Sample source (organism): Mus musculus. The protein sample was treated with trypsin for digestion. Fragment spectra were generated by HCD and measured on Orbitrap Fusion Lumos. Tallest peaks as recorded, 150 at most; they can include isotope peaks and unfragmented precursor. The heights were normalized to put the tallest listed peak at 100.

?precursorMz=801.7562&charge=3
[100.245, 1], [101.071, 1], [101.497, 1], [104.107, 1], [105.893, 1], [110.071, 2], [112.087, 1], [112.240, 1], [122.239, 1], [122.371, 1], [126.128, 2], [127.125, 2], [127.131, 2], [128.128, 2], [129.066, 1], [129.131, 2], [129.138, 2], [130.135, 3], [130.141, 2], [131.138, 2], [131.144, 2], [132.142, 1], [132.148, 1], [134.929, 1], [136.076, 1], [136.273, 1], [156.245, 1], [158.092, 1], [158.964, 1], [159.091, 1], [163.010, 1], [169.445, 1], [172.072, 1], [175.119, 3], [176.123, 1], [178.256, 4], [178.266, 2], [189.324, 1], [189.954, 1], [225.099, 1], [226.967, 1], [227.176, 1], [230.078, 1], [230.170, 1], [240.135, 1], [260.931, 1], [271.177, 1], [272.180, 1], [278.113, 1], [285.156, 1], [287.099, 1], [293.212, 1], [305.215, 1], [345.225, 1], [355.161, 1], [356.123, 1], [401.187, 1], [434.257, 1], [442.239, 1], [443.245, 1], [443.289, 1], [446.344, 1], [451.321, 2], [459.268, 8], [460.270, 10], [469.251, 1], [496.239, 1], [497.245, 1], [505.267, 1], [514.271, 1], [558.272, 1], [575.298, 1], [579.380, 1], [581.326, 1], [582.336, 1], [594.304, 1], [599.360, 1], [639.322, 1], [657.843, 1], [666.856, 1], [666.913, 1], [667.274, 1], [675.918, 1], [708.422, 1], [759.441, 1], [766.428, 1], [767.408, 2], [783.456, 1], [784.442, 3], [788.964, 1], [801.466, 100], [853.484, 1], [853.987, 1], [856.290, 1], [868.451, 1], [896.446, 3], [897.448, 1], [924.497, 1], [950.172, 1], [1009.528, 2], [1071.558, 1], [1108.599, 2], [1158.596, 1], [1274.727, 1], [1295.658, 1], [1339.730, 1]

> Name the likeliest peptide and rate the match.
[+304.2071]-EFWEIVHSFTDEQK[+304.2071]
Probability correct: 99%

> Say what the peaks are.
101.071 Imm-Q | 110.071 Imm-H | 126.128 reporter ion | 127.125 reporter ion | 127.131 reporter ion | 128.128 reporter ion | 129.131 reporter ion | 129.138 reporter ion | 130.135 reporter ion | 130.141 reporter ion | 131.138 reporter ion | 131.144 reporter ion | 132.142 reporter ion | 132.148 reporter ion | 159.091 Imm-W | 305.215 whole tag | 434.257 b1 | 451.321 y1 | 579.380 y2 | 581.326 b2 | 639.322 y8-18^2 | 657.843 b8-18^2 | 666.856 b8^2 | 708.422 y3 | 767.408 b3 | 868.451 a4 | 896.446 b4 | 897.448 b4 iso1 | 924.497 y5 | 1009.528 b5 | 1071.558 y6 | 1108.599 b6 | 1158.596 y7 | 1295.658 y8

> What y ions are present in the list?
y1, y2, y3, y5, y6, y7 and y8.

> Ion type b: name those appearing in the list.
b1, b2, b3, b4, b5, b6 and b8.

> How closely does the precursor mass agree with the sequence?
Calculation gives m/z 801.7541, hence an error of +2.7 ppm.

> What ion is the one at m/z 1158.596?
Peak at m/z 1158.596, assigned y7: the last 7 residues (SFTDEQK), charge 1+.